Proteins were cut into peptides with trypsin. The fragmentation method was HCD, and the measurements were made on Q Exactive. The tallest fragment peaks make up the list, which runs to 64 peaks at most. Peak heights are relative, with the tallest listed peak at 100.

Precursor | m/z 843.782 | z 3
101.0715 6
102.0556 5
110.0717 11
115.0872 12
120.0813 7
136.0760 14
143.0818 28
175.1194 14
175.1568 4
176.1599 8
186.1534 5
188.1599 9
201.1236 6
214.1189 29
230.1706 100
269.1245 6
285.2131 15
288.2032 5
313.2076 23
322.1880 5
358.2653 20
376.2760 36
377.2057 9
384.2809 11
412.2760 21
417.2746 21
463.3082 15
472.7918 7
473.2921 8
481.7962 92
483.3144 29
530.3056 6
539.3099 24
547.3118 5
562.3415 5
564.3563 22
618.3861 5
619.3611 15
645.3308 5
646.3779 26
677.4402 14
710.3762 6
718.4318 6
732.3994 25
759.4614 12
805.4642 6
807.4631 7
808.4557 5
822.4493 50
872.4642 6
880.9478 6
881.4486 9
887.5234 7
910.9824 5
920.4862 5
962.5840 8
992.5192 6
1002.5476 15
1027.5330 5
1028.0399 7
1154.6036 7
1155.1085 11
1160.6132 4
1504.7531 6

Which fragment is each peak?
y1 +K(+229.16) 376.2760
y2 +S 463.3082
y3 +T 564.3563
y4 +L 677.4402
y5²⁺ +R 417.2746
y6 +E 962.5840
y6²⁺ 481.7962
y7²⁺ +D 539.3099
y11²⁺ 732.3994
y16²⁺ 1027.5330
b1 +(+229.16)-M(+15.99) 377.2057
b3 +VA 547.3118
b4 +Y 710.3762
y1-H2O 358.2653
y6-H2O²⁺ 472.7918
y7-H2O²⁺ 530.3056
b2-CH4SO 412.2760
b3-CH4SO 483.3144
b4-CH4SO 646.3779
b5-CH4SO 759.4614
b6-CH4SO 887.5234
b7-CH4SO 1002.5476
b9-CH4SO 1160.6132
precursor-CH4SO³⁺ 822.4493
imm(Q) 101.0715
imm(E) 102.0556
imm(Y) 136.0760
whole tag 230.1706
y6-H2O²⁺+i 473.2921
y16²⁺+i 1028.0399

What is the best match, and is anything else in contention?
(+229.16)-M(+15.99)VAYLQDSALDDERLTSK(+229.16), probability 0.99